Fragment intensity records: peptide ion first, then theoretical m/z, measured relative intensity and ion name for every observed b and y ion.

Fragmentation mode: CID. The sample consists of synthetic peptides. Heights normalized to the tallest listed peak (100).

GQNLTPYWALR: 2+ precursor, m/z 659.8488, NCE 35
(186.087, 1) b2
(288.203, 3) y2
(300.130, 8) b3
(359.240, 6) y3
(403.221, 1) y6++
(413.214, 24) b4
(510.287, 4) y8++
(514.262, 38) b5
(545.319, 5) y4
(567.309, 6) y9++
(611.315, 2) b6
(631.338, 9) y10++
(708.383, 3) y5
(774.378, 3) b7
(805.436, 100) y6
(906.483, 69) y7
(960.457, 4) b8
(1019.567, 8) y8
(1031.495, 3) b9
(1133.610, 15) y9
(1144.579, 2) b10
(1261.669, 1) y10

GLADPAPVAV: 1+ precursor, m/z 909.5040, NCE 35
(288.192, 1) y3
(357.177, 3) b4
(385.245, 64) y4
(454.230, 3) b5
(456.282, 3) y5
(525.267, 24) b6
(553.334, 83) y6
(622.320, 6) b7
(668.361, 23) y7
(721.388, 95) b8
(739.398, 10) y8
(792.425, 100) b9
(852.483, 1) y9

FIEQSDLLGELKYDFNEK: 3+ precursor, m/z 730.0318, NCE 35
(261.160, 18) b2
(269.137, 1) y4++
(276.155, 1) y2
(326.650, 1) y5++
(390.198, 9) y3
(390.202, 9) b3
(408.182, 1) y6++
(472.230, 4) y7++
(518.261, 6) b4
(528.772, 11) y8++
(537.267, 10) y4
(593.293, 6) y9++
(605.293, 3) b5
(621.804, 34) y10++
(652.294, 5) y5
(678.346, 21) y11++
(687.369, 5) b12++
(720.320, 3) b6
(734.888, 7) y12++
(768.901, 1) b13++
(792.401, 27) y13++
(815.357, 13) y6
(826.414, 6) b14++
(833.404, 3) b7
(835.917, 100) y14++
(899.947, 95) y15++
(899.949, 95) b15++
(943.452, 4) y7
(946.488, 13) b8
(956.970, 31) b16++
(1003.509, 2) b9
(1021.010, 25) y17++
(1021.491, 25) b17++
(1056.536, 2) y8
(1132.552, 3) b10
(1185.579, 1) y9
(1242.600, 3) y10
(1245.636, 2) b11
(1355.684, 1) y11
(1373.731, 1) b12
(1468.768, 1) y12
(1536.794, 1) b13
(1583.795, 1) y13
(1670.827, 1) y14
(1798.886, 1) y15
(1798.890, 1) b15

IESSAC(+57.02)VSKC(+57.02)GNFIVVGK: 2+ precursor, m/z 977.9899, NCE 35
(303.203, 12) y3
(330.166, 4) b3
(402.271, 36) y4
(417.198, 5) b4
(488.235, 7) b5
(497.263, 7) y9++
(515.355, 12) y5
(561.310, 12) y10++
(590.260, 9) b11++
(647.282, 23) b12++
(648.266, 19) b6
(654.361, 5) y12++
(662.424, 20) y6
(720.816, 30) b13++
(734.376, 22) y13++
(747.334, 21) b7
(776.466, 9) y7
(777.358, 17) b14++
(813.411, 31) y15++
(833.488, 28) y8
(834.366, 20) b8
(856.927, 100) y16++
(876.426, 19) b16++
(904.937, 22) b17++
(921.448, 17) y17++
(962.461, 21) b9
(993.519, 37) y9
(1121.614, 26) y10
(1122.492, 17) b10
(1179.513, 5) b11
(1208.646, 79) y11
(1293.556, 8) b12
(1307.714, 23) y12
(1440.625, 13) b13
(1467.745, 16) y13
(1553.709, 29) b14
(1652.777, 43) b15
(1712.846, 1) y16
(1751.845, 20) b16

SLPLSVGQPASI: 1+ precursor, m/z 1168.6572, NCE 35
(387.224, 11) y4
(411.260, 1) b4
(498.292, 1) b5
(515.282, 3) y5
(572.304, 7) y6
(597.361, 4) b6
(654.382, 2) b7
(671.372, 8) y7
(758.404, 17) y8
(782.441, 41) b8
(871.488, 1) y9
(879.493, 2) b9
(950.531, 18) b10
(968.541, 100) y10
(1037.563, 20) b11
(1081.625, 1) y11

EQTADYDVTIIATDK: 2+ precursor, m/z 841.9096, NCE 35
(258.108, 1) b2
(262.140, 2) y2
(359.156, 2) b3
(363.187, 3) y3
(381.224, 2) y7++
(430.193, 4) b4
(434.225, 29) y4
(488.271, 1) y9++
(545.220, 2) b5
(547.309, 35) y5
(627.317, 3) y11++
(660.393, 13) y6
(708.284, 14) b6
(713.359, 12) y13++
(761.440, 29) y7
(777.388, 13) y14++
(823.310, 100) b7
(860.509, 17) y8
(922.379, 1) b8
(975.536, 41) y9
(1023.427, 1) b9
(1136.511, 1) b10
(1138.599, 34) y10
(1249.595, 6) b11
(1253.626, 36) y11
(1320.632, 1) b12
(1324.663, 8) y12
(1421.679, 6) b13
(1425.711, 20) y13
(1536.706, 13) b14

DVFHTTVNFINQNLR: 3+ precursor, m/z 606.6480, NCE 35
(175.119, 1) y1
(201.627, 1) y3++
(215.103, 1) b2
(250.119, 1) b4++
(265.656, 1) y4++
(288.203, 5) y2
(300.642, 1) b5++
(322.677, 7) y5++
(351.166, 1) b6++
(362.171, 1) b3
(379.219, 6) y6++
(402.246, 10) y3
(452.754, 6) y7++
(457.722, 6) b8++
(499.230, 4) b4
(509.775, 17) y8++
(530.305, 14) y4
(531.256, 55) b9++
(559.309, 1) y9++
(587.798, 76) b10++
(644.347, 100) y5
(660.357, 1) y11++
(701.325, 3) b6
(708.849, 9) b12++
(728.886, 2) y12++
(757.432, 21) y6
(765.870, 2) b13++
(800.394, 10) b7
(822.412, 9) b14++
(851.955, 8) y14++
(904.500, 3) y7
(914.437, 11) b8
(1018.543, 1) y8
(1061.505, 23) b9
(1117.611, 1) y9
(1174.589, 4) b10
(1218.659, 1) y10

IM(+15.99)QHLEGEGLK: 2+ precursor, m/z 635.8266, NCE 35
(252.145, 2) y5++
(260.197, 5) y2
(261.127, 27) b2
(317.218, 37) y3
(320.168, 2) b5++
(373.208, 5) y7++
(389.185, 17) b3
(413.200, 10) b7++
(441.738, 10) y8++
(446.261, 6) y4
(477.721, 5) b8++
(503.282, 65) y5
(505.767, 29) y9++
(506.232, 29) b9++
(526.244, 22) b4
(562.774, 13) b10++
(579.285, 100) y10++
(639.328, 2) b5
(745.409, 70) y7
(768.371, 41) b6
(825.392, 8) b7
(882.468, 93) y8
(954.435, 37) b8
(1010.527, 93) y9
(1011.456, 59) b9
(1124.541, 36) b10
(1157.562, 3) y10

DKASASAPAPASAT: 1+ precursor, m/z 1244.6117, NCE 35
(402.198, 1) b4
(446.225, 41) y5
(473.235, 5) b5
(517.262, 2) y6
(560.267, 5) b6
(614.314, 93) y7
(631.305, 31) b7
(685.352, 27) y8
(728.357, 9) b8
(772.384, 11) y9
(799.394, 86) b9
(843.421, 4) y10
(896.447, 5) b10
(930.453, 7) y11
(967.484, 38) b11
(1001.490, 9) y12
(1054.516, 31) b12
(1125.553, 100) b13
(1129.585, 65) y13

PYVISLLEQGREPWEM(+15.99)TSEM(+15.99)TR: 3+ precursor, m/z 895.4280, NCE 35
(261.123, 8) b2
(276.167, 1) y2
(276.626, 1) y4++
(360.192, 21) b3
(423.202, 6) y3
(444.184, 1) y7++
(473.276, 14) b4
(508.705, 1) y8++
(552.245, 8) y4
(560.308, 8) b5
(601.744, 7) y9++
(628.854, 12) b11++
(639.277, 9) y5
(650.271, 29) y10++
(673.392, 16) b6
(693.375, 21) b12++
(714.792, 6) y11++
(740.324, 17) y6
(786.476, 32) b7
(792.843, 34) y12++
(821.353, 71) y13++
(834.941, 14) b14++
(885.383, 30) y14++
(887.360, 21) y7
(915.519, 14) b8
(949.904, 67) y15++
(972.980, 18) b16++
(1006.446, 84) y16++
(1016.402, 6) y8
(1023.504, 13) b17++
(1043.577, 24) b9
(1062.988, 41) y17++
(1067.020, 6) b18++
(1100.599, 10) b10
(1106.504, 100) y18++
(1131.541, 19) b19++
(1163.046, 36) y19++
(1202.482, 13) y9
(1205.059, 13) b20++
(1212.580, 53) y20++
(1255.583, 7) b21++
(1256.700, 10) b11
(1299.534, 9) y10
(1385.742, 22) b12
(1428.577, 5) y11
(1482.795, 1) b13
(1584.678, 1) y12
(1641.700, 1) y13
(1668.874, 1) b14
(1797.917, 1) b15